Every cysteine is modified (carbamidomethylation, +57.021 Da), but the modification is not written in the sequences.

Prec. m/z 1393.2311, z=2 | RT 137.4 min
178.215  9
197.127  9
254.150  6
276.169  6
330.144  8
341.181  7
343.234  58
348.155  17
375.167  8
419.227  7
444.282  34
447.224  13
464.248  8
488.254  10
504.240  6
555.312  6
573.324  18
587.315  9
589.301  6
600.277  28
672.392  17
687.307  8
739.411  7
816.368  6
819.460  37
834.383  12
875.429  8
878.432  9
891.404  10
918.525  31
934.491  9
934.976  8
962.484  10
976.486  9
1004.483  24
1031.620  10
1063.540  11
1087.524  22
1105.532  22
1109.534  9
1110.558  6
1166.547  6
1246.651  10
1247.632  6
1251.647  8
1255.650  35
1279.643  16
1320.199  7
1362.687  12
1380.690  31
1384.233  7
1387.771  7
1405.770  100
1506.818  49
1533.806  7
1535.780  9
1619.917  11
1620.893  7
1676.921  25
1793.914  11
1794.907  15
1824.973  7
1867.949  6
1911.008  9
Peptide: FKP[+15.9949]SYVHSFGLTPNYIVFVETPVK (0.45); FKPSYVH[+15.9949]SFGLTPNYIVFVETPVK (0.25); something else (0.30)
Measured neutral mass: 2784.448 Da
Fragment ions for the first candidate:
internal PV	197.127
b2	276.169
y3	343.234
internal PNY	375.167
internal FGLT	419.227
y4	444.282
y5-H2O	555.312
y5	573.324
internal PNYIV	587.315
internal P[+15.9949]SYVH	600.277
y6	672.392
internal P[+15.9949]SYVHS	687.307
y7	819.460
b7	875.429
y8	918.525
b8	962.484
y9	1031.620
b9	1109.534
b10	1166.547
y22-H2O^2	1246.651
a11	1251.647
y22^2	1255.650
b11	1279.643
b23^2	1320.199
b12-H2O	1362.687
b12	1380.690
prec-H2O^2	1384.233
y12-H2O	1387.771
y12	1405.770
y13	1506.818
y14	1619.917
y15	1676.921
b16	1867.949
y17	1911.008

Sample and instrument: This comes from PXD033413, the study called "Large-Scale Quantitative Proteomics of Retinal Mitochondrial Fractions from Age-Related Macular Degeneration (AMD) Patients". Sample source (organism): Homo sapiens. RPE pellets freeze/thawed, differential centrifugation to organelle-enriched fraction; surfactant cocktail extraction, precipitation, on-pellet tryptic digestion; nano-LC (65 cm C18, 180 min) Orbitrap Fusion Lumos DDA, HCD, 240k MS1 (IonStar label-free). The sample: material: retinal pigment epithelium, organelle-enriched fraction; clinical group: early AMD (Minnesota Grading System stage 2). The protease here was trypsin. Note that the instrument was Orbitrap Fusion Lumos.